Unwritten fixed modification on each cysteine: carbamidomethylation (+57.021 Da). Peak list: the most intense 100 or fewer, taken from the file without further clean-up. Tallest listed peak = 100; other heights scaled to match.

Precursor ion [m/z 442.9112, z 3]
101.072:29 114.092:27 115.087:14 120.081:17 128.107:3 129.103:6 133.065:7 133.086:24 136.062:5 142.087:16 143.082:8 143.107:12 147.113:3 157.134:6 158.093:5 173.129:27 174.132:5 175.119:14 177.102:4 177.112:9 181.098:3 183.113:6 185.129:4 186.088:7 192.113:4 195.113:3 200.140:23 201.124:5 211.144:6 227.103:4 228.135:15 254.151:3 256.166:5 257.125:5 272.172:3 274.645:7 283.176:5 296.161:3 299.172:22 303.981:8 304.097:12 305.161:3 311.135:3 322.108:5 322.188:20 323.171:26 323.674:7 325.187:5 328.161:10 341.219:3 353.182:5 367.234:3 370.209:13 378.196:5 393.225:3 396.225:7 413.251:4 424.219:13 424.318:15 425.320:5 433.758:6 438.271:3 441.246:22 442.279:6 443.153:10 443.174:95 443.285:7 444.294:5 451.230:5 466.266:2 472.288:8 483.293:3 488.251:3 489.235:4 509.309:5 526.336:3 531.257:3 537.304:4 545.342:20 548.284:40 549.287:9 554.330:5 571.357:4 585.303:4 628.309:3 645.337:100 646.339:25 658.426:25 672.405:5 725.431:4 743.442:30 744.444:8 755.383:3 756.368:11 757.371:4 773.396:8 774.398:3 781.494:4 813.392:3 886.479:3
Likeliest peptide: AALNALQPPEFR
Assignment confidence: 99%
Mods: none; Formula: C60H95N17O17; Monoisotopic mass: 1325.7092 Da; Matched intensity: 50%; Backbone bonds with an ion: 10 of 11; Species: Mus musculus; Neutral mass: 1325.712 Da; Order not fixed by the main ion series: none
Peak labels:
m/z 101.072: imm Q
m/z 115.087: a2
m/z 120.081: imm F
m/z 143.082: b2
m/z 157.134: internal-AL-CO
m/z 158.093: y1-NH3
m/z 175.119: y1
m/z 185.129: internal-AL
m/z 186.088: internal-NA
m/z 195.113: internal-PP
m/z 200.140: internal-LN-CO
m/z 227.103: internal-PE
m/z 228.135: internal-LN
m/z 256.166: b3
m/z 274.645: y4++
m/z 299.172: internal-ALN
m/z 305.161: y2-NH3
m/z 322.188: y2
m/z 323.171: y5++
m/z 323.674: y5++ iso1
m/z 353.182: b4-NH3
m/z 370.209: b4
m/z 378.196: y6-H2O++
m/z 413.251: a5
m/z 424.219: b5-NH3
m/z 441.246: b5
m/z 451.230: y3
m/z 526.336: a6
m/z 531.257: y4-NH3
m/z 537.304: b6-NH3
m/z 548.284: y4
m/z 549.287: y4 iso1
m/z 554.330: b6
m/z 628.309: y5-NH3
m/z 645.337: y5
m/z 646.339: y5 iso1
m/z 755.383: y6-H2O
m/z 756.368: y6-NH3
m/z 757.371: y6-NH3 iso1
m/z 773.396: y6
m/z 774.398: y6 iso1
m/z 886.479: y7

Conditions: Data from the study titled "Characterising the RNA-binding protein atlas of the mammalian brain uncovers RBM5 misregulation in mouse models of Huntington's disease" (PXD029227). Derived from Mus musculus. Experimental condition: material: brain hemisphere dissociated cells; genotype: wild type (R6/2 littermate); treatment: UV cross-linked (254 nm); extract: oligo(dT) pull-down of RNA-bound peptides; method: Q Exactive HF, C18 nanoLC, DDA. The digest was prepared with trypsin. For these spectra the fragmentation method was HCD.